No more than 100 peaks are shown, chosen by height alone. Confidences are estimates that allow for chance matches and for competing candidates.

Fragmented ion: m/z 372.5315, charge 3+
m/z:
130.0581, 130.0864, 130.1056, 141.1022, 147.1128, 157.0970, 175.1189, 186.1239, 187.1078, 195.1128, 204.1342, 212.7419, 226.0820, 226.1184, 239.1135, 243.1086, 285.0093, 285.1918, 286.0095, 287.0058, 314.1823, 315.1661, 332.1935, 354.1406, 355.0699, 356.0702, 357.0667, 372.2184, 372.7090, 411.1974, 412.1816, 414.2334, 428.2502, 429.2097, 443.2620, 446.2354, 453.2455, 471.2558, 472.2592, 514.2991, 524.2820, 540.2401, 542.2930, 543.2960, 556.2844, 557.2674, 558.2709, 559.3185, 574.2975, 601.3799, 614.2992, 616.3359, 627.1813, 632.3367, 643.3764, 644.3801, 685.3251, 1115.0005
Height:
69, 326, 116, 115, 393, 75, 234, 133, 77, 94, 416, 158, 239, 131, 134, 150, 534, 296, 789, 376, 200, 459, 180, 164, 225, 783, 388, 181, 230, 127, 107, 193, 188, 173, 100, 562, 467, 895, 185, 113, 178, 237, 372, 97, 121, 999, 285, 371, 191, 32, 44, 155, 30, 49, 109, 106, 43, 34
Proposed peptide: KGVEGAQNQGK
Chance of being right: 0.99
Alternatives: nothing close
PTMs: none | Formula: C45H78N16O17 | Monoisotopic mass: 1114.5731 Da | Mass error: -0.4 ppm | Matched intensity: 53% | Source protein: Ribosome-binding protein 1 (Rrbp1, Q99PL5) | Organism: Mus musculus | Measured neutral mass: 1114.573 Da
Annotation:
- y_1, 147.1128
- y_2, 204.1342
- y_3, 332.1935
- y_4, 446.2354
- y_5, 574.2975
- b_2, 186.1239
- b_3, 285.1918
- b_4, 414.2334
- b_5, 471.2558
- b_6, 542.2930
- y_1-NH3, 130.0864
- y_2-NH3, 187.1078
- y_3-H2O, 314.1823
- y_3-NH3, 315.1661
- y_4-NH3, 429.2097
- y_5-NH3, 557.2674
- y_7-NH3, 685.3251
- b_5-H2O, 453.2455
- b_6-H2O, 524.2820
- a_5, 443.2620
- a_6, 514.2991
- int GV, 157.0970
- int QN, 243.1086
- b_5 isotope, 472.2592
- b_6 isotope, 543.2960
- y_5-NH3 isotope, 558.2709

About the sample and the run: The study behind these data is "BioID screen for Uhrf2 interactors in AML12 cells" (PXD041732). The sample is from Mus musculus. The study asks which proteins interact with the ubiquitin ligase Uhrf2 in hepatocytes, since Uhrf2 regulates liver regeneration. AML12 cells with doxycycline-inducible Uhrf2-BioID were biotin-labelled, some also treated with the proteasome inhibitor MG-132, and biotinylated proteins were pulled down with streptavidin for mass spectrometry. Cells lysed in BioID buffer; biotinylated proteins captured on streptavidin Dynabeads, washed, on-bead trypsin digestion overnight; peptides in 3% acetonitrile/0.1% formic acid analysed by LC-MS/MS on a Q Exactive HF. Experimental condition: strain: AML12; material: hepatocyte cell line cells; genotype: doxycycline-inducible Uhrf2-BioID; treatment: doxycycline + MG-132; dose: doxycycline 10 ug/ml, MG-132 5 uM; medium: DMEM, 10% FBS, 1% penicillin/streptomycin, 50 uM biotin; extract: streptavidin pull-down of biotinylated proteins. Digest: trypsin. Acquired on Q Exactive HF.